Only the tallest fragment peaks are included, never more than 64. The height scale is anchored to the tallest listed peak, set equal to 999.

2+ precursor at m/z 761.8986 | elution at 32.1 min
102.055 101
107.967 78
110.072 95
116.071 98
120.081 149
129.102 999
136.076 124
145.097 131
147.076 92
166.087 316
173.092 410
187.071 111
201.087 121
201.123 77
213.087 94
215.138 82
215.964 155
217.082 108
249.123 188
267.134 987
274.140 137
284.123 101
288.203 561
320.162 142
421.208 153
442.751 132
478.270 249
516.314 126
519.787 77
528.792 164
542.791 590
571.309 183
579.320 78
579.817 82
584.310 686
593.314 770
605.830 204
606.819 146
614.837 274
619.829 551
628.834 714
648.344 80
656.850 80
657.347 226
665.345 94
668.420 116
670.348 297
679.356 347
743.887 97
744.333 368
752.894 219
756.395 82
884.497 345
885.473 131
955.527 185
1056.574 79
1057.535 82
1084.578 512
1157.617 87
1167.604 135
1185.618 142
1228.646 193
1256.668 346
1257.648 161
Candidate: KAGARALTDAETATF (confidence 0.99)
Precursor error: +2.6 ppm
Share of listed intensity explained: 64%
Bond coverage: 7 of 14
Source protein: Parvalbumin (D2KQG1)
Location: 72-86
Measured neutral mass: 1521.783 Da
Assigned peaks: 166.087 -> y1 | 267.134 -> y2 | 668.420 -> b7 | 884.497 -> b9 | 442.751 -> b9^2 | 955.527 -> b10 | 478.270 -> b10^2 | 1084.578 -> b11 | 542.791 -> b11^2 | 1185.618 -> b12 | 593.314 -> b12^2 | 1256.668 -> b13 | 628.834 -> b13^2 | 679.356 -> b14^2 | 249.123 -> y2-H2O | 320.162 -> y3-H2O | 421.208 -> y4-H2O | 1167.604 -> b12-H2O | 584.310 -> b12-H2O^2 | 619.829 -> b13-H2O^2 | 670.348 -> b14-H2O^2 | 1056.574 -> a11 | 752.894 -> parent-H2O^2 | 145.097 -> internal TA-CO | 173.092 -> internal TA | 187.071 -> internal DA | 201.087 -> internal AE | 215.138 -> internal LT | 217.082 -> internal TD | 274.140 -> internal TAT | 102.055 -> imm(E) | 120.081 -> imm(F)

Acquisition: Species sampled: Siniperca chuatsi. Experimental condition: material: fermented fish (Chouguiyu); treatment: spontaneous fermentation; time: 8 days fermentation; extract: peptide extract (0.01 M HCl, ethanol deproteinised). Digestion protocol: none (no protease). MS2 spectra: HCD, acquired on Q Exactive HF.